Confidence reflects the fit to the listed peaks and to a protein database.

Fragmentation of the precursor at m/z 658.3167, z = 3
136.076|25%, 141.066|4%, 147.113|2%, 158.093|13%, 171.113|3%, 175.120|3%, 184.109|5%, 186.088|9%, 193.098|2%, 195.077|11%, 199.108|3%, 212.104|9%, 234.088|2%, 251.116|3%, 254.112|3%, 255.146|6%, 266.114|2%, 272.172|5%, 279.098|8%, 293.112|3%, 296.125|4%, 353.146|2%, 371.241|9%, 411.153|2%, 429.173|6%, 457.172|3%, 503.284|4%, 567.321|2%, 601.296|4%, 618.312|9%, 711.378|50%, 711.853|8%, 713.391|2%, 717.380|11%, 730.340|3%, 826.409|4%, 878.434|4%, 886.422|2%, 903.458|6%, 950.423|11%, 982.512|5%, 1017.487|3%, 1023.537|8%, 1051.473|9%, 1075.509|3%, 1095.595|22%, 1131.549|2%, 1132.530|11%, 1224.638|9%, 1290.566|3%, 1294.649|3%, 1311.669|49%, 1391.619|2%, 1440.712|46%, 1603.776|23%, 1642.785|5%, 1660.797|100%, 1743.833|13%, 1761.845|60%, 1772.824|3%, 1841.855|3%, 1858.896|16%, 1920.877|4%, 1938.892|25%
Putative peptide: NPTGYESELRDPNEVPR
Assignment confidence: almost certain, 99%
Monoisotopic mass: 1971.9286 Da | Matched intensity: 74% | Bonds covered: 14 of 16 | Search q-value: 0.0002 | From protein: Secreted protein (SRIMR7_24585, A0ABY3Z5F8) | Organism: Streptomyces rimosus
Identified fragments: 175.120 (y1); 272.172 (y2); 371.241 (y3); 711.378 (y6); 826.409 (y7); 982.512 (y8); 1095.595 (y9); 1224.638 (y10); 1311.669 (y11); 1440.712 (y12); 1603.776 (y13); 1660.797 (y14); 1761.845 (y15); 1858.896 (y16); 212.104 (b2); 158.093 (y1-NH3); 255.146 (y2-NH3); 1294.649 (y11-NH3); 711.853 (y12-H2O^2+); 1642.785 (y14-H2O); 1743.833 (y15-H2O); 195.077 (b2-NH3); 296.125 (b3-NH3); 353.146 (b4-NH3); 184.109 (a2); 171.113 (int PT-CO); 199.108 (int PT); 293.112 (int YE); 136.076 (Imm-Y)

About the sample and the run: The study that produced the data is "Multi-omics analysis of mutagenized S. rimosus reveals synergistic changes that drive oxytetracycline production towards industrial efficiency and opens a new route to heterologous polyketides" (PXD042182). organism=Streptomyces rimosus subsp. rimosus. Recorded for this sample: material: cells. Proteolysis was carried out with trypsin. Instrument = Q Exactive HF. Fragment peaks have been charge-reduced to 1+ wherever their charge could be determined.